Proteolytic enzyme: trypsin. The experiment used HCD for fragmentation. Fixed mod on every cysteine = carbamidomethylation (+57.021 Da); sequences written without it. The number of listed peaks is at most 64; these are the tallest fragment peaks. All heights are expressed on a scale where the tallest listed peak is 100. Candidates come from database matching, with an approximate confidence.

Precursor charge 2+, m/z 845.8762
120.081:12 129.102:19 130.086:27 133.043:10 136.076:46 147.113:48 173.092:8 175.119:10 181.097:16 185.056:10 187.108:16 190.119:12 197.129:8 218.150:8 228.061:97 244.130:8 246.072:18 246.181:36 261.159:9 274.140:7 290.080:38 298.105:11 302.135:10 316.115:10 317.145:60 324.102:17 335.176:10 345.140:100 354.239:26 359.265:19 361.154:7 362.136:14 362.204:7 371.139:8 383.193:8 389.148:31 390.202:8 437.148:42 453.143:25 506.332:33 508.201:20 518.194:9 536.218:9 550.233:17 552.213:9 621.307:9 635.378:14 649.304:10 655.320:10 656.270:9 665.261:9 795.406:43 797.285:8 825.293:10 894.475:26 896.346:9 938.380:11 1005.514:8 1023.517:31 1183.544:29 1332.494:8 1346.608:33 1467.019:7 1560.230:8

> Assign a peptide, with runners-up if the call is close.
1. [Carbamyl]-SDVYCEVCEFLVK (prob. 0.99)

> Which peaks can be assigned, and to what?
y1 = 147.113, y2 = 246.181, y3 = 359.265, y4 = 506.332, y5 = 635.378, y6 = 795.406, y7 = 894.475, y8 = 1023.517, y9 = 1183.544, y10 = 1346.608, b2 = 246.072, b3 = 345.140, b4 = 508.201, b7 = 896.346, b10 = 1332.494, y1-18 = 129.102, y1-17 = 130.086, y8-18 = 1005.514, b2-18 = 228.061, a3 = 317.145, int. FL = 261.159, int. CE = 290.080, int. YC = 324.102, int. CEV-18 = 371.139, int. CEV = 389.148, int. EFL = 390.202, int. CEF = 437.148, int. YCE = 453.143, int. EVCE = 518.194, int. VCEF = 536.218, int. CEFL = 550.233, int. VYCE = 552.213, Imm-F = 120.081, Imm-C(cam) = 133.043, Imm-Y = 136.076

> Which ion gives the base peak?
What appears at m/z 345.140 is b3, namely the first 3 residues (SDV), charge 1+.

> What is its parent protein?
Prosaposin (PSAP, P07602), residues 311 to 323.